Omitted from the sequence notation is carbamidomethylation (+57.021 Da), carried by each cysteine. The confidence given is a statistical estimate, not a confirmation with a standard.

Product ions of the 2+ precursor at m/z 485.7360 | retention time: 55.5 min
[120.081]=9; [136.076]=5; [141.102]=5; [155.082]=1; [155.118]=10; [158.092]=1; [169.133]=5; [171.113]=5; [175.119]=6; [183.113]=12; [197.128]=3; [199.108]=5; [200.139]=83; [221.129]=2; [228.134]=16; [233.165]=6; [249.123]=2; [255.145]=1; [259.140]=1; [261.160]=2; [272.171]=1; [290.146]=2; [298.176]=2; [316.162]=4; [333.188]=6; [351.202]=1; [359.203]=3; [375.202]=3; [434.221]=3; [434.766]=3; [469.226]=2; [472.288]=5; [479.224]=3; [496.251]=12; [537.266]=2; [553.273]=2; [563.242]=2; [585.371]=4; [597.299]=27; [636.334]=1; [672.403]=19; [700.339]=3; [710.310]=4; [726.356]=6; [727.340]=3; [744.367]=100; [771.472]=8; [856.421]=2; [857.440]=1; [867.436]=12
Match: FIFTGDDR
Assignment confidence: 0.90
Calculated mass: 969.4556 Da | Intensity explained: 7% | Stretches of unproven order: F1-I2, T4-D6
Ions assigned: y1 (175.119); y2 (290.146); y5 (563.242); y6 (710.310); b2 (261.160); y1-NH3 (158.092); a2 (233.165); F immonium (120.081)
Likely also present: TPVSLLSPR (2+), giving b2 (199.108); y2 (272.171); b3 (298.176); y3 (359.203); y4 (472.288); y5 (585.371); y6 (672.403); y7 (771.472)

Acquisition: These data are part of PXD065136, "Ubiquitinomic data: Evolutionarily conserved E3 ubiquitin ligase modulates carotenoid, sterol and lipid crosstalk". organism=Phaffia rhodozyma. The enzyme used for digestion was trypsin. The measurements used Q Exactive HF-X as the mass spectrometer and HCD for fragmentation.